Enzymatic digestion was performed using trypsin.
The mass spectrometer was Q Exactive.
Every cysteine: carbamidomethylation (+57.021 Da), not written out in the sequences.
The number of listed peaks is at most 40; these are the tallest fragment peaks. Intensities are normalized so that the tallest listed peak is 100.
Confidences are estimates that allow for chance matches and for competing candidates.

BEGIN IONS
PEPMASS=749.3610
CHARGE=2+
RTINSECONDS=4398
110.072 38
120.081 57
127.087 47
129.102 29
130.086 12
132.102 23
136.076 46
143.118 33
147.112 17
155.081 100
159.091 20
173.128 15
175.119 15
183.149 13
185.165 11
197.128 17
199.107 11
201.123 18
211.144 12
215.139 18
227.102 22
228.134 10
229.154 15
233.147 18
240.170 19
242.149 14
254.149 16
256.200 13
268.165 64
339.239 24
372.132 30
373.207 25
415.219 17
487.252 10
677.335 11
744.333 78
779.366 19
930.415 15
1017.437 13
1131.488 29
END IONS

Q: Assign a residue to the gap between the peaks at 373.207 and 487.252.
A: The spacing comes out at 114.045. That corresponds to asparagine (N), residue mass 114.043.

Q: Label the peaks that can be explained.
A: 127.087 [a2], 129.102 [y1-18], 130.086 [y1-17], 147.112 [y1], 155.081 [b2], 159.091 [imm(W)], 183.149 [int PL-28], 199.107 [int PE-28], 211.144 [int PL], 227.102 [int PE], 240.170 [a3], 268.165 [b3], 372.132 [int PCN], 373.207 [y3], 487.252 [y4], 744.333 [y6], 930.415 [y7], 1017.437 [y8], 1131.488 [y9]

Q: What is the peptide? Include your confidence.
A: {"GPLVNSWPCNPEK": "near certain, 99%"}

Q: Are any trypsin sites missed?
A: No.

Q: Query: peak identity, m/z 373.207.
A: The ion observed at m/z 373.207 is y3. It represents the last 3 residues (PEK), charge 1+.